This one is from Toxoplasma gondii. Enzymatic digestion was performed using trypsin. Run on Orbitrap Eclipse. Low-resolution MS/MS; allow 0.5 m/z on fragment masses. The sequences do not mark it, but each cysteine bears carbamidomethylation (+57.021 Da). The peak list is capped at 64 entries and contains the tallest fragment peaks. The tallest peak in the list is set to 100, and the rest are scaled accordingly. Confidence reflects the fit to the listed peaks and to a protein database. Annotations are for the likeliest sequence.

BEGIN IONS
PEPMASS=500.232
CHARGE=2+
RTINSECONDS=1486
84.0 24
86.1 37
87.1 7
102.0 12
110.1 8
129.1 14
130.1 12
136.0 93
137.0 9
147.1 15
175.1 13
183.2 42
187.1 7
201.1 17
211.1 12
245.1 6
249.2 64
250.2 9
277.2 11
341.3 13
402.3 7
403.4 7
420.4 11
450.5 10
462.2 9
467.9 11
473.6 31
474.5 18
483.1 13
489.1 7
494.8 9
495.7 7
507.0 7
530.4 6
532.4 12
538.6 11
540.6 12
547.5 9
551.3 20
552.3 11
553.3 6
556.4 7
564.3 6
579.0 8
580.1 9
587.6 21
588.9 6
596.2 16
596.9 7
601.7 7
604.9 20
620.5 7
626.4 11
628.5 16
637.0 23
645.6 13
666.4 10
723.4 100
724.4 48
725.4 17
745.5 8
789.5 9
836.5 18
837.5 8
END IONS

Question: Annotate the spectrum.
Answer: 175.1 y1 +R | 420.4 y4 +TGS | 551.3 y5 +M | 666.4 y6 +D | 723.4 y7 +G | 836.5 y8 +L | 277.2 b2 +YL | 245.1 y2-NH3 | 402.3 y4-H2O | 403.4 y4-NH3 | 249.2 a2 | 86.1 immonium L/I | 724.4 y7 M+1 | 837.5 y8 M+1

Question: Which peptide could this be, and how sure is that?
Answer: YLGDMTGSR (0.99)

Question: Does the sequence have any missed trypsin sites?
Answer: None were missed.

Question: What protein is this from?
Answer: Micronemal protein 4 (MIC4, Q9XZH7), residues 478 to 486.

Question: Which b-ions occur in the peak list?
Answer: b2.

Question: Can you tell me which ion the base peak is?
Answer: That's y7 at m/z 723.4, in other words the last 7 residues (GDMTGSR), charge 1+.